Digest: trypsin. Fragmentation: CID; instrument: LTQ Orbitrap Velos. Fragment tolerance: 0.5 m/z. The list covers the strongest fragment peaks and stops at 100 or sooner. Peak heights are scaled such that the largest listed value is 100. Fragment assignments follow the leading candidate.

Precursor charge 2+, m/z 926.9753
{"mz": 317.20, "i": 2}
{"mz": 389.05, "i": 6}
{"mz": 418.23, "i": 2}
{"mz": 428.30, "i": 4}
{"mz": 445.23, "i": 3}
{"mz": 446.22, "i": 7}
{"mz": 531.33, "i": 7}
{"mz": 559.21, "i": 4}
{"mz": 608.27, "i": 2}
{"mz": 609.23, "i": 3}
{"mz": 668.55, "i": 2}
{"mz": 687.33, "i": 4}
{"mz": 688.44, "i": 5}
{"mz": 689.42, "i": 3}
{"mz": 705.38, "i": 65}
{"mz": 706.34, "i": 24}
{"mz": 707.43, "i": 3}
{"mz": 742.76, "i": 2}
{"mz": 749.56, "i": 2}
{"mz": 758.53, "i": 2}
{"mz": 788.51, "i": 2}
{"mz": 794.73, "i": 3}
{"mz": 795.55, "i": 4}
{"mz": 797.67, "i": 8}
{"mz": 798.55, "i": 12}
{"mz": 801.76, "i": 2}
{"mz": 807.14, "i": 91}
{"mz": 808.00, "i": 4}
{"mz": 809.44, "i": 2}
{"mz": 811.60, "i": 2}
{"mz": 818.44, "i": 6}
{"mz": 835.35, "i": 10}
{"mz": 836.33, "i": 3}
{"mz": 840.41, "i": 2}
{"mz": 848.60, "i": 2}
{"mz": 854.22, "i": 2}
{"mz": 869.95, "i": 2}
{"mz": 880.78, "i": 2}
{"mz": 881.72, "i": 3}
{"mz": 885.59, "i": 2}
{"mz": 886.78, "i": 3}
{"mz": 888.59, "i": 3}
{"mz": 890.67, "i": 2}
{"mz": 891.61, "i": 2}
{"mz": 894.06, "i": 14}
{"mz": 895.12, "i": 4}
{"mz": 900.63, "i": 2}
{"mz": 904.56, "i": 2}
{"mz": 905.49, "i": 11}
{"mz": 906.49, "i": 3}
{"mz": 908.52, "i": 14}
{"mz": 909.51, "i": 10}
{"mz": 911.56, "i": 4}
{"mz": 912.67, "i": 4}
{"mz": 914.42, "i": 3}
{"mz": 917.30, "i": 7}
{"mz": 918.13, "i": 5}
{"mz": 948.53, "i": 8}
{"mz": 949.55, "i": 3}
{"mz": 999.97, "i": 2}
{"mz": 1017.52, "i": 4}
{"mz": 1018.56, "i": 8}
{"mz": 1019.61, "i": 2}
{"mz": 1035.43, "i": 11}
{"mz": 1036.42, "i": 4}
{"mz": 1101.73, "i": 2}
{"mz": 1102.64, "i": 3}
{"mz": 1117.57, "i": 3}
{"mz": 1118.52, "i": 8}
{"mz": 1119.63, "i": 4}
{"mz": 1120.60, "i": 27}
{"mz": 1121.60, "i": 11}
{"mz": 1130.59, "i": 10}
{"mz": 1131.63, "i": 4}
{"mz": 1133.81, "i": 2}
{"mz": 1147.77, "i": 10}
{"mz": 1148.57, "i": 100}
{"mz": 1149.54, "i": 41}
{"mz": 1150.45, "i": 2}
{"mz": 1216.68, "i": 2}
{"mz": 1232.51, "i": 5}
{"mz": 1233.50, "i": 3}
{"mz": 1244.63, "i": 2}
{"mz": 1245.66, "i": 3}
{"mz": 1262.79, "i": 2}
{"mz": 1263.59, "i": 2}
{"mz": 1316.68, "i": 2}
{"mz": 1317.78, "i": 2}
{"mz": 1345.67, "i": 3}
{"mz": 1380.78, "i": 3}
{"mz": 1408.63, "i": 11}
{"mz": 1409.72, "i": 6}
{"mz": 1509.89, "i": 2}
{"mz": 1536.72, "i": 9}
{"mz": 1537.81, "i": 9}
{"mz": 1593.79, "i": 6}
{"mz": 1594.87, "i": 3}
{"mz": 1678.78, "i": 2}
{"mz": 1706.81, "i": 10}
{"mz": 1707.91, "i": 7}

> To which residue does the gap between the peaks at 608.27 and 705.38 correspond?
The separation is 97.11, consistent with proline (P) at residue mass 97.05.

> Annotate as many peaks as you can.
* 1148.57 = b10
* 807.14 = y14++
* 705.38 = y6
* 1149.54 = b10 isotope
* 1120.60 = a10
* 706.34 = b6
* 1035.43 = b9
* 905.49 = y8
* 1408.63 = b12
* 835.35 = b7
* 1706.81 = b15
* 1147.77 = y10
* 1130.59 = y10-NH3 or b10-H2O
* 1536.72 = b13
* 1537.81 = b13 isotope
* 1018.56 = y9
* 948.53 = b8
* 1707.91 = b15 isotope
* 1593.79 = b14
* 1409.72 = b12 isotope
* 818.44 = y7
* 1036.42 = b9 isotope
* 428.30 = y4-NH3
* 1017.52 = b9-H2O
* 687.33 = y6-H2O
* 445.23 = y4
* 707.43 = b6 isotope
* 836.33 = b7 isotope
* 949.55 = b8 isotope
* 906.49 = y8 isotope
* 1019.61 = y9 isotope
* 418.23 = b4-NH3
* 317.20 = y3
* 1678.78 = a15
* 1244.63 = y11-H2O
* 1262.79 = y11
* 758.53 = y13++
* 608.27 = y5

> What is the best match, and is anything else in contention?
(pyro)-QEPPRDEISIPYQGIK
Probability correct: 99%

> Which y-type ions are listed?
y3, y4, y5, y6, y7, y8, y9, y10, y11, y13 and y14.

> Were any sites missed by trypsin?
The sequence shows 1: after R5.

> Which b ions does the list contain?
b6, b7, b8, b9, b10, b12, b13, b14 and b15.